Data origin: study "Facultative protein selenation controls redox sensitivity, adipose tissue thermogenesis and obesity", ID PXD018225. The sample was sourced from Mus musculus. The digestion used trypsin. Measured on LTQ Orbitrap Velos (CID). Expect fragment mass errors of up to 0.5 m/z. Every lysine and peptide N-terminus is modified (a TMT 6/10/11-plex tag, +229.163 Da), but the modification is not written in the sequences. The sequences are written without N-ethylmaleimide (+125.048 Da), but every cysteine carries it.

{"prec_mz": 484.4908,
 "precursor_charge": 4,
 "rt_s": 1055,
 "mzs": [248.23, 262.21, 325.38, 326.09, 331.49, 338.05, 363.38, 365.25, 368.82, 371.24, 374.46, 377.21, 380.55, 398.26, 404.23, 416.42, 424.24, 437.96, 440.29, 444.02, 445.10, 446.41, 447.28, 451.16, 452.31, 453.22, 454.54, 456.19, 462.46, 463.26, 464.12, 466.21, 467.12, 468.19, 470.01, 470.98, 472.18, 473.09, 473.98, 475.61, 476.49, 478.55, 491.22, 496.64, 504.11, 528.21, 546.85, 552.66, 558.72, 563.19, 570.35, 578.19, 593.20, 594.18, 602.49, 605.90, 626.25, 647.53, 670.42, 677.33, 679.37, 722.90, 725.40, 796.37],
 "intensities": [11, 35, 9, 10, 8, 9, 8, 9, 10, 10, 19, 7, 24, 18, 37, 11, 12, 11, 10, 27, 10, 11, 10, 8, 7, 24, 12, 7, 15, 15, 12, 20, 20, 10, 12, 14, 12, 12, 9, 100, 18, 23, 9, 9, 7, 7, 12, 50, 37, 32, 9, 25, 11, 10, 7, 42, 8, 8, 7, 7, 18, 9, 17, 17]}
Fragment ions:
* 262.21 = y2+
* 377.21 = y3+
* 491.22 = y4+
* 578.19 = y5+
* 725.40 = y6+
* 363.38 = y6++
* 796.37 = y7+
* 677.33 = y12++
* 475.61 = y13+++
* 424.24 = b2+
* 570.35 = b9++
* 605.90 = b10++
* 404.23 = b10+++
* 679.37 = b11++
* 722.90 = b12++
* 558.72 = b14+++
* 670.42 = b11-H2O++
Likeliest peptide: GHSASVHSFAFSNDSR
Certainty: almost certain, 99%
Modifications: only the fixed ones
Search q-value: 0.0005
From protein: Transducin beta-like protein 2 (Tbl2, Q9R099)
Residues: 273-288
Taxon: Mus musculus
Order not fixed by the main ion series: G1-H2, S5-F9, S15-R16